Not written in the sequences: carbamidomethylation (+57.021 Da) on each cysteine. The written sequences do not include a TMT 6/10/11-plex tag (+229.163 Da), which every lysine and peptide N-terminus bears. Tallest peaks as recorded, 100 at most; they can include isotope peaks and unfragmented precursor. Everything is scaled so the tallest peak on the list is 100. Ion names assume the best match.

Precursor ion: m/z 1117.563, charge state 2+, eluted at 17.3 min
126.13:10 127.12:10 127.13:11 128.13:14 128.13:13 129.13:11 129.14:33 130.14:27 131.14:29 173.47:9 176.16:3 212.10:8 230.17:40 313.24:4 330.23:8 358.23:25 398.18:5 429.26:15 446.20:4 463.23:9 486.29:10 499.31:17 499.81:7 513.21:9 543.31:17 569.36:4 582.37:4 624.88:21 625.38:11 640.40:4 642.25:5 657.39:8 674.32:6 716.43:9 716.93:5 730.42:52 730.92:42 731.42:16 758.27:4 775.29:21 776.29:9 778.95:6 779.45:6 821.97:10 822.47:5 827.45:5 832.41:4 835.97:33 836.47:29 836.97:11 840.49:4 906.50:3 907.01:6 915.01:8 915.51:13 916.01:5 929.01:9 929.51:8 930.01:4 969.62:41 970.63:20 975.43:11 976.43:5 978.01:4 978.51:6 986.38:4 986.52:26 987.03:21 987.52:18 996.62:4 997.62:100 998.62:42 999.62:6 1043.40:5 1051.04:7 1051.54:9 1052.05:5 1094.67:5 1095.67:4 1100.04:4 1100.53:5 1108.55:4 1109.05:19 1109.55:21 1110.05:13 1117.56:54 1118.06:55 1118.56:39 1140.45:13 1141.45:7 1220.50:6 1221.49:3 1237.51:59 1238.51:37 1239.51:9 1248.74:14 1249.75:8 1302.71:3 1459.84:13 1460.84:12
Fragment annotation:
| m/z | ion |
|---|---|
| 997.62 | b6 |
| 1237.51 | y11 |
| 1118.06 | precursor 2+ 13C |
| 1117.56 | precursor 2+ |
| 730.42 | b11 2+ |
| 730.92 | b11 2+ 13C |
| 998.62 | b6 13C |
| 969.62 | a6 |
| 230.17 | intact tag |
| 1118.56 | precursor 2+ 13C2 |
| 1238.51 | y11 13C |
| 835.97 | b13 2+ |
| 129.14 | reporter |
| 131.14 | reporter |
| 836.47 | b13 2+ 13C |
| 130.14 | reporter |
| 986.52 | b15 2+ |
| 358.23 | b1 |
| 987.03 | b15 2+ 13C |
| 775.29 | y6 |
| 624.88 | b9 2+ |
| 1109.55 | precursor-NH3 2+ 13C |
| 970.63 | a6 13C |
| 1109.05 | precursor-NH3 2+ |
| 987.52 | b15 2+ 13C2 |
| 543.31 | b4 |
| 731.42 | b11 2+ 13C2 |
| 429.26 | b2 |
| 1248.74 | b9 |
| 128.13 | reporter |
| 1110.05 | precursor-NH3 2+ 13C2 |
| 128.13 | reporter |
| 1459.84 | b11 |
| 1140.45 | y10 |
| 1460.84 | b11 13C |
| 127.13 | reporter |
| 625.38 | b9 2+ 13C |
| 836.97 | b13 2+ 13C2 |
| 129.13 | reporter |
| 127.12 | reporter |
| 126.13 | reporter |
| 486.29 | b3 |
| 929.01 | b14 2+ |
| 1051.54 | b16 2+ 13C |
| 776.29 | y6 13C |
| 513.21 | int. PNWD |
| 1239.51 | y11 13C2 |
| 463.23 | int. PPGPN |
| 212.10 | int. PN |
| 330.23 | a1 |
| 929.51 | b14 2+ 13C |
| 1249.75 | b9 13C |
| 1141.45 | y10 13C |
| 1051.04 | b16 2+ |
| 778.95 | b12 2+ |
| 999.62 | b6 13C2 |
| 779.45 | b12 2+ 13C |
| 978.51 | b15-NH3 2+ 13C |
| 398.18 | int. PNW |
| 1094.67 | b7 |
| 827.45 | b13-NH3 2+ |
| 1052.05 | b16 2+ 13C2 |
| 1043.40 | y9 |
| 642.25 | int. PNWDE |
| 986.38 | y8 |
| 1095.67 | b7 13C |
| 758.27 | y6-NH3 |
| 930.01 | b14 2+ 13C2 |
| 569.36 | int. GGPK |
| 1108.55 | precursor-H2O 2+ |
| 978.01 | b15-NH3 2+ |
Best candidate: QAGGPKPPGPNPNWDED
Confidence: 99%
Chemical formula: C93[13C]8H150N24[15N]2O31; Theoretical neutral mass: 2233.1169 Da; Intensity explained: 88%; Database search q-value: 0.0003; From protein: T-complex protein 1 subunit theta-like protein (CTHT_0026160, G0S6B5); Protein's organism: Chaetomium thermophilum; Measured neutral mass: 2233.111 Da; Residues the ladder does not order: P5-K6, P10-N11

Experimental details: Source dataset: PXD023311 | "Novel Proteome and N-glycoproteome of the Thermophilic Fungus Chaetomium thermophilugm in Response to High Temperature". Sample species: Thermochaetoides thermophila. Experimental condition: strain: CGMCC 3.17990; material: mycelium; medium: CCM medium; time: 3 days growth; temperature: 30, 50 and 55 °C mixed in one TMT set; fraction: 8. The proteins had been digested by trypsin. Instrument: Q Exactive Plus (fragmentation by HCD).